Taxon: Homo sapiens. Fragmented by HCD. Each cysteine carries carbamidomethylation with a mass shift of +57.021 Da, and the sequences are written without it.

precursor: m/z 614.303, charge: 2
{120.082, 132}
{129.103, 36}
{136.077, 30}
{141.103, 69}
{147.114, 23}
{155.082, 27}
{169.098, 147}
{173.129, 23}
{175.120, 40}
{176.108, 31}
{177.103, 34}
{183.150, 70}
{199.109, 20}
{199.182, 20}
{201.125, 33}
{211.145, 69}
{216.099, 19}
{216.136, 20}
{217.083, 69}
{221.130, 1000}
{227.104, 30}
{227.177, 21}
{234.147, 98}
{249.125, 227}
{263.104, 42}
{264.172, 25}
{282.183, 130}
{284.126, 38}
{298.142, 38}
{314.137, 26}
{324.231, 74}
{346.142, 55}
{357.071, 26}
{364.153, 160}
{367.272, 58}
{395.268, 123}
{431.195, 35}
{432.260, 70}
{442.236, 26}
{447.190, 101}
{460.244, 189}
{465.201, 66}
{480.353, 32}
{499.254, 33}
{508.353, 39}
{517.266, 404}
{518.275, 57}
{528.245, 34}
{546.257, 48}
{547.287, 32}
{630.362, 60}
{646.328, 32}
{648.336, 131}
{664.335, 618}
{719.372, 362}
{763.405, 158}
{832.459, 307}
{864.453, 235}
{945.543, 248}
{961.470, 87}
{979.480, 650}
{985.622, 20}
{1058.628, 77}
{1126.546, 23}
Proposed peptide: TFDTVFGPESK - 99%
Formula: C56H82N12O19
Monoisotopic mass: 1226.5819 Da
Cleavages seen: 9 of 10
Protein match: Kinesin-like protein KIF3A (KIF3A, Q9Y496)
Position in protein: 62-72
Assignments: Imm-F 120.082, y1-18 129.103, y1 147.114, internal-GP 155.082, internal-TV-28 173.129, internal-PE-28 199.109, internal-TV 201.125, y2-18 216.136, internal-DT 217.083, a2 221.130, internal-PE 227.104, y2 234.147, b2 249.125, internal-FD 263.104, internal-GPE 284.126, internal-PES 314.137, b3-18 346.142, b3 364.153, internal-FGPE 431.195, y4-18 442.236, b4-18 447.190, y4 460.244, b4 465.201, y5-18 499.254, y5 517.266, b5-18 546.257, y6-18 646.328, y6 664.335, y7 763.405, y8 864.453, y9-18 961.470, y9 979.480, y10 1126.546